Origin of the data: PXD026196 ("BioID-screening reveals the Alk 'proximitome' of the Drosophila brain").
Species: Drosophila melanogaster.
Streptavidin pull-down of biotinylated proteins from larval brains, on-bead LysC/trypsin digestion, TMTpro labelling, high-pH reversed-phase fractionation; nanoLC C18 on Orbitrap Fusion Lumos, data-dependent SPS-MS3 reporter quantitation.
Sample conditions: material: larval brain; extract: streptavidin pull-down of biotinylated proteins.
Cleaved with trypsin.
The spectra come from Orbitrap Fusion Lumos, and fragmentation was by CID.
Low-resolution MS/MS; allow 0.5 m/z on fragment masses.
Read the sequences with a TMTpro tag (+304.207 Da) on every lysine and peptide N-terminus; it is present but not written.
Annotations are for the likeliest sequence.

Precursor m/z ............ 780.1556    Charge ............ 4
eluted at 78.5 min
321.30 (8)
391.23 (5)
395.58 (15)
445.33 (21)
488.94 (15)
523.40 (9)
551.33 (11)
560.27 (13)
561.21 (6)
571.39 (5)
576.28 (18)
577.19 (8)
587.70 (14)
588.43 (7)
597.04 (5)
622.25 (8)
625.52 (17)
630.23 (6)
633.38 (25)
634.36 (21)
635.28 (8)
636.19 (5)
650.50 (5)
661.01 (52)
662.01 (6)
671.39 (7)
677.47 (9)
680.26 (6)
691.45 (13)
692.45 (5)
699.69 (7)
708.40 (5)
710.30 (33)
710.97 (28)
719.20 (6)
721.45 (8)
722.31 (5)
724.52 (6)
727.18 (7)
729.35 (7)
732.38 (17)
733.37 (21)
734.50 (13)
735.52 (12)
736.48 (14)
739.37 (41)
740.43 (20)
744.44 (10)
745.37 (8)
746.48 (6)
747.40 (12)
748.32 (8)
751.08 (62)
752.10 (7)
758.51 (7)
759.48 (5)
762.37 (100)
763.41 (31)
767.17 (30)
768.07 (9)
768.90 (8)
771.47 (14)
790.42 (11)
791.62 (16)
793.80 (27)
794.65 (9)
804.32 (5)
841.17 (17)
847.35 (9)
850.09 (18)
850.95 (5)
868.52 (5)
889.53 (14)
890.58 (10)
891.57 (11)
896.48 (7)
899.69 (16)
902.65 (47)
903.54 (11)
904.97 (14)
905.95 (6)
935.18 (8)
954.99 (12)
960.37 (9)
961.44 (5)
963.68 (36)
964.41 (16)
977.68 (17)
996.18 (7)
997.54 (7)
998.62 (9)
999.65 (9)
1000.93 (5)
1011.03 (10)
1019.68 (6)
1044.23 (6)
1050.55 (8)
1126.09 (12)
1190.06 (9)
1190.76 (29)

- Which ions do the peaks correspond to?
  {"739.37": "y(7)", "868.52": "y(8)", "850.09": "y(15)++", "899.69": "y(16)++", "935.18": "y(17)++", "963.68": "y(18)++", "691.45": "b(4)", "790.42": "b(5)", "889.53": "b(6)", "661.01": "b(11)++", "767.17": "b(13)++", "902.65": "b(15)++", "1044.23": "b(18)++", "1190.06": "b(20)++", "721.45": "y(7)-H2O", "692.45": "b(4) isotope", "740.43": "y(7) isotope"}

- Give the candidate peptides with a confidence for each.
  SVEAVVSSEGAVIDRPEGYEPPVQEAV
Assignment confidence: 0.99
Other candidates: nothing close